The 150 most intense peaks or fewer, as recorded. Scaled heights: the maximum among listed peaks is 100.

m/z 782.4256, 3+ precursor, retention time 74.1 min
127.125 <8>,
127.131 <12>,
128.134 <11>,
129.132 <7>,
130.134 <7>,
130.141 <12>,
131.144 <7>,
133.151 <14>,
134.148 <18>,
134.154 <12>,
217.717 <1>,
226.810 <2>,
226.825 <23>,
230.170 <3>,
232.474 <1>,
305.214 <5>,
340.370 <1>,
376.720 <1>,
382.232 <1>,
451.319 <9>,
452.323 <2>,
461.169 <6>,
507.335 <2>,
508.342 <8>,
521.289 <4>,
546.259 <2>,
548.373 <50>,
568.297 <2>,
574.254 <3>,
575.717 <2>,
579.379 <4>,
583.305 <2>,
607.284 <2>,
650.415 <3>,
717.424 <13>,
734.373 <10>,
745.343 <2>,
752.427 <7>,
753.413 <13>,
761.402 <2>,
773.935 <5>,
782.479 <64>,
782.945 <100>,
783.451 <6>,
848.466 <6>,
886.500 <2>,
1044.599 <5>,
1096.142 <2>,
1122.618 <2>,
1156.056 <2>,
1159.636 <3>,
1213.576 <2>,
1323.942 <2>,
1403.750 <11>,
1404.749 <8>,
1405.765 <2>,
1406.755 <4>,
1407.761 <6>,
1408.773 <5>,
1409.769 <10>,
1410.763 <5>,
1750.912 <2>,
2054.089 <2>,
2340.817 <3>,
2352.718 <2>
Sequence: (+304.21)-YNGIPSM(+15.99)EILGEAAAGK(+304.21) [high, 90%]
Precursor error: -1.9 ppm | Backbone bonds with an ion: 6 of 16 | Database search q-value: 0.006 | Order not shown by the fragments: Y1-I4, P5-S6, M7-A13
Ion assignments:
127.125  reporter
127.131  reporter
128.134  reporter
129.132  reporter
130.134  reporter
130.141  reporter
131.144  reporter
133.151  reporter
134.148  reporter
134.154  reporter
305.214  cleaved tag
451.319  y1
452.323  y1 M+1
508.342  y2
579.379  y3
650.415  y4
752.427  b4
1409.769  y11
1410.763  y11 M+1
Likely co-fragmented peptide: (+304.21)-TDVLDLTINTR [z=2] - b2 521.289, y6 717.424, b5 848.466, y9 1044.599, y10 1159.636

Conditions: The protease used was trypsin. Instrument: Orbitrap Fusion Lumos.